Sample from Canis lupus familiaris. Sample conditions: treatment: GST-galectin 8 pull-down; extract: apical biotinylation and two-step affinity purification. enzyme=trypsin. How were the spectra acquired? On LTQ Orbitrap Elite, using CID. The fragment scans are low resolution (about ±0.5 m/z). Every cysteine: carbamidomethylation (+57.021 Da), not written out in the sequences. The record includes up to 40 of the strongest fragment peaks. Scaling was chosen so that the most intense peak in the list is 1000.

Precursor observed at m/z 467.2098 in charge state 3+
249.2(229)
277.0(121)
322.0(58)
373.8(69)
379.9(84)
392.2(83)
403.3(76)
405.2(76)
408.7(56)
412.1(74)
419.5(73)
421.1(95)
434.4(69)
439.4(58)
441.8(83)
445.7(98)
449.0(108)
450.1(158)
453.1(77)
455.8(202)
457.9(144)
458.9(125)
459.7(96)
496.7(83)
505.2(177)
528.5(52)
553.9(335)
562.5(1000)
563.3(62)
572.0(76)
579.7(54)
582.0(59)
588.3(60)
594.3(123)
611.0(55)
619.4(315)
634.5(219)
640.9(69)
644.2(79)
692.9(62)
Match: YIDTHELHEEN
Conf.: probable, 90%
Elemental formula: C60H86N16O23; Calculated monoisotopic mass: 1398.6052 Da; Precursor mass error: +1.7 ppm; Intensity explained: 35%; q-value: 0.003
Peaks accounted for:
a(2): 249.2
b(2): 277.0
b(3): 392.2
b(8)²⁺ or y(8)²⁺: 505.2
y(9)²⁺: 562.5
b(10)²⁺: 634.5